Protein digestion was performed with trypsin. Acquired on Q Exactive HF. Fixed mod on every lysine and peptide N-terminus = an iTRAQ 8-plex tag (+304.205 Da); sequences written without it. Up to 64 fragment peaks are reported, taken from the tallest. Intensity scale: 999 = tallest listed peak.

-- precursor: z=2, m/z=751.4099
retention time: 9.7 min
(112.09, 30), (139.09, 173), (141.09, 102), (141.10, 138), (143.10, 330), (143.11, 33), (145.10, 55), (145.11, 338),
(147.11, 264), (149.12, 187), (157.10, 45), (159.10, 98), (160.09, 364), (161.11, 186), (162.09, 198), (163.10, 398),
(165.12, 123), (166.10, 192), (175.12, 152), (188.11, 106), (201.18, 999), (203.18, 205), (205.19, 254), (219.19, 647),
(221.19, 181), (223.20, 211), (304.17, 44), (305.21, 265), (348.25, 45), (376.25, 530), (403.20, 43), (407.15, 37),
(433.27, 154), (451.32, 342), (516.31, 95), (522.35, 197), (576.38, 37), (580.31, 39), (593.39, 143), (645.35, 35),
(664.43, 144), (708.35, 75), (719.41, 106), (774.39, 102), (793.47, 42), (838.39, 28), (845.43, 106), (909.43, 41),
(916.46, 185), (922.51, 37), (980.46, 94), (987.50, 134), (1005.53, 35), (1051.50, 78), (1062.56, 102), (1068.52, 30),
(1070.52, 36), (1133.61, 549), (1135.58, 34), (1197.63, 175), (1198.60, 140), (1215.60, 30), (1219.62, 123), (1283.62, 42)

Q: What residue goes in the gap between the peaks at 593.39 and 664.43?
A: Here the gap is 71.04, a match for alanine (A) with its residue mass of 71.04.

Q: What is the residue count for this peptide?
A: Length: 9 residues.

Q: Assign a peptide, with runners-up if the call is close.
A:
#1 AGM(ox)EEAAAK (0.99)

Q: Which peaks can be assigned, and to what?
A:
451.32 → y1
522.35 → y2
593.39 → y3
664.43 → y4
793.47 → y5
922.51 → y6
376.25 → b1
433.27 → b2
580.31 → b3
838.39 → b5
909.43 → b6
980.46 → b7
1051.50 → b8
516.31 → b3-CH4SO
645.35 → b4-CH4SO
774.39 → b5-CH4SO
845.43 → b6-CH4SO
916.46 → b7-CH4SO
987.50 → b8-CH4SO
348.25 → a1
719.41 → p-CH4SO²⁺
305.21 → cleaved tag

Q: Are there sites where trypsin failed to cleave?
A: No missed sites.